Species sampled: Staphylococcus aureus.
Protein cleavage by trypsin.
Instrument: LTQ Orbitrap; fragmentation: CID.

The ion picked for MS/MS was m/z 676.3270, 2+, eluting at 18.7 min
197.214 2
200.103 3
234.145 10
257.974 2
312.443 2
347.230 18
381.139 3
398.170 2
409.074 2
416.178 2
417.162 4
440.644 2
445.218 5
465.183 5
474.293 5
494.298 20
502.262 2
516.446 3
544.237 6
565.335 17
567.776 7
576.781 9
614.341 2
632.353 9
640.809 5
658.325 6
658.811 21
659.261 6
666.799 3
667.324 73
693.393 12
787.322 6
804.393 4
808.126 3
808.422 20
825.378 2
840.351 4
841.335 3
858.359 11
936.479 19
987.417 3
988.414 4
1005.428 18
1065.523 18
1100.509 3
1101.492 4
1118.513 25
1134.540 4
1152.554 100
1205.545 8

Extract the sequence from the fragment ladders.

Precursor m/z 676.3270 at 2+ works out to 1350.639 Da neutral mass.

We read the y series from the C-terminus, starting from water plus a proton (19.018):
y2 234.145: +215.127 = a gap that fits K + S (order open)
y3 347.230: +113.085 = L/I
y4 494.298: +147.068 = F
y5 565.335: +71.037 = A
y6 693.393: +128.058 = Q
y7 808.422: +115.029 = D
y8 936.479: +128.057 = Q
y9 1065.523: +129.044 = E
y10 1152.554: +87.031 = S
Last y ion to MH+: 199.09 = a gap that fits A + Q (order open)

b series, reading in from the N-terminus, initial value a proton (1.007):
b2 200.103: +199.096 = a gap that fits A + Q (order open)
b4 416.178: +216.075 = a gap that fits D + T, or E + S (order open)
b5 544.237: +128.059 = Q
b6 659.261: +115.024 = D
b7 787.322: +128.061 = Q
b8 858.359: +71.037 = A
b9 1005.428: +147.069 = F
b10 1118.513: +113.085 = L/I
b11 1205.545: +87.032 = S
(MH+ - H2O) less the final b ion: 128.09 = K

So far the sequence reads [gap 199.096]SEQDQAFLSK, with masses in place of the unread parts. L = Leu or Ile.

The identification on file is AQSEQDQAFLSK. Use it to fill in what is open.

AQ weighs 199.096, for the gap of 199.096.
The peptide's calculated mass is 1350.642 Da.

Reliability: near certain
What each peak is:
| m/z | ion |
|---|---|
| 234.15 | y2+ |
| 347.23 | y3+ |
| 494.30 | y4+ |
| 565.34 | y5+ |
| 693.39 | y6+ |
| 808.42 | y7+ |
| 936.48 | y8+ |
| 1065.52 | y9+ |
| 1152.55 | y10+ |
| 576.78 | y10++ |
| 640.81 | y11++ |
| 200.10 | b2+ |
| 416.18 | b4+ |
| 544.24 | b5+ |
| 659.26 | b6+ |
| 787.32 | b7+ |
| 858.36 | b8+ |
| 1005.43 | b9+ |
| 1118.51 | b10+ |
| 1205.55 | b11+ |
| 1134.54 | y10-H2O+ |
| 567.78 | y10-H2O++ |
| 398.17 | b4-H2O+ |
| 840.35 | b8-H2O+ |
| 841.34 | b8-NH3+ |
| 987.42 | b9-H2O+ |
| 1100.51 | b10-H2O+ |
| 1101.49 | b10-NH3+ |
| 667.32 | parent-H2O++ |
| 988.41 | b9-H2O+ M+1 |